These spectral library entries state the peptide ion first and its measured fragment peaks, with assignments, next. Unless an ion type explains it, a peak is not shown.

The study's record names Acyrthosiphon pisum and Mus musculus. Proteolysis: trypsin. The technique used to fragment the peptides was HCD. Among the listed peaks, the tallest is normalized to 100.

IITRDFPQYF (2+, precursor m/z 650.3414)
112.087 3 R-NH3 immonium
120.081 33 F immonium
136.076 100 Y immonium
166.086 16 y1
199.180 20 a2
227.175 6 b2
329.149 11 y2
373.184 3 int. TRD
389.182 2 int. PQY
484.325 2 b4
520.250 4 int. TRDF
537.232 3 y4-NH3
582.322 3 b5-NH3
599.351 23 b5
718.424 22 a6
729.396 2 b6-NH3
746.419 44 b6
843.471 4 b7
943.536 54 a8
971.531 49 b8
1056.474 3 y8-NH3
1073.505 13 y8
1186.589 3 y9
Estimated confidence: almost certain, 99%